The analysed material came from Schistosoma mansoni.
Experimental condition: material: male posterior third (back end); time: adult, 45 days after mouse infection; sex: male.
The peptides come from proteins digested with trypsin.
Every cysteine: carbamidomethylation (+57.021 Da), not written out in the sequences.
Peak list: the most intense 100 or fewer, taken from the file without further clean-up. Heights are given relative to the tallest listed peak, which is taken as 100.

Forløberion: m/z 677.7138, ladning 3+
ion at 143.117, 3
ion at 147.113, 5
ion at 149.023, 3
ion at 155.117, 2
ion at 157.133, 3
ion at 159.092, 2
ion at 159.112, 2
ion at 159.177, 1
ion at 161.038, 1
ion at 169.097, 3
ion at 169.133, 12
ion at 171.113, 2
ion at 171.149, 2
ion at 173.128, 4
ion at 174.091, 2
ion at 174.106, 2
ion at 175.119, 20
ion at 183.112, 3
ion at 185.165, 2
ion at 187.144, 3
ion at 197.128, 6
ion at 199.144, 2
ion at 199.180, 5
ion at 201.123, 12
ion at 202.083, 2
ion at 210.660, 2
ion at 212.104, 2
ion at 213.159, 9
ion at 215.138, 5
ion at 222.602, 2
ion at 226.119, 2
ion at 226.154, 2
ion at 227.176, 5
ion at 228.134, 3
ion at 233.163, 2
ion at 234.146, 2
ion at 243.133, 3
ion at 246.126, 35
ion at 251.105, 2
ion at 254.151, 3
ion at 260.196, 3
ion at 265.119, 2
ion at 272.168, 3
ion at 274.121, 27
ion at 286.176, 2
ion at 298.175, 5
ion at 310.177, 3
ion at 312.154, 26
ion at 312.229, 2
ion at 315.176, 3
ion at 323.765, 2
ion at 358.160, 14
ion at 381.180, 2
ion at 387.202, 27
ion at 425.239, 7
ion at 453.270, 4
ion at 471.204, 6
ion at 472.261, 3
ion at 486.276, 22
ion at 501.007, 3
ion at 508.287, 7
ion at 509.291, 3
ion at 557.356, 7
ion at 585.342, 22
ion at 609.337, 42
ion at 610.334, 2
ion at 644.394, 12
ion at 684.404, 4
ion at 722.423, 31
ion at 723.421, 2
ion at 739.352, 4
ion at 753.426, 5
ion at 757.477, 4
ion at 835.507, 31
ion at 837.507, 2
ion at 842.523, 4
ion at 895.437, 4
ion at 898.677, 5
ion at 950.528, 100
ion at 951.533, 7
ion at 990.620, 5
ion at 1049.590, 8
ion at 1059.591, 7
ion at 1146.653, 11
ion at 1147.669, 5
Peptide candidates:
1) CIIVVVSNPVDILTYVAR | confident
Mods: only the fixed ones | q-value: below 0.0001 | Precursor neutral mass: 2030.120 Da
Interpreted peaks: 143.117 int(VA-CO), 169.133 int(PV-CO), 171.113 int(VA), 171.149 int(VV-CO), 175.119 y1, 185.165 int(IV-CO), 187.144 int(LT-CO), 197.128 int(PV), 199.144 int(VV), 199.180 int(II-CO), 202.083 int(SN), 212.104 int(NP), 213.159 int(IV), 215.138 int(LT), 227.176 int(II), 246.126 a2, 265.119 int(TY), 274.121 b2, 286.176 int(VVS), 312.154 int(PVD), 312.229 int(IVV), 387.202 b3, 425.239 int(PVDI), 486.276 b4, 508.287 y4, 509.291 y4 M+1, 585.342 b5, 609.337 y5, 684.404 b6, 722.423 y6, 723.421 y6 M+1, 753.426 b7-H2O, 835.507 y7, 950.528 y8, 951.533 y8 M+1, 1049.590 y9, 1146.653 y10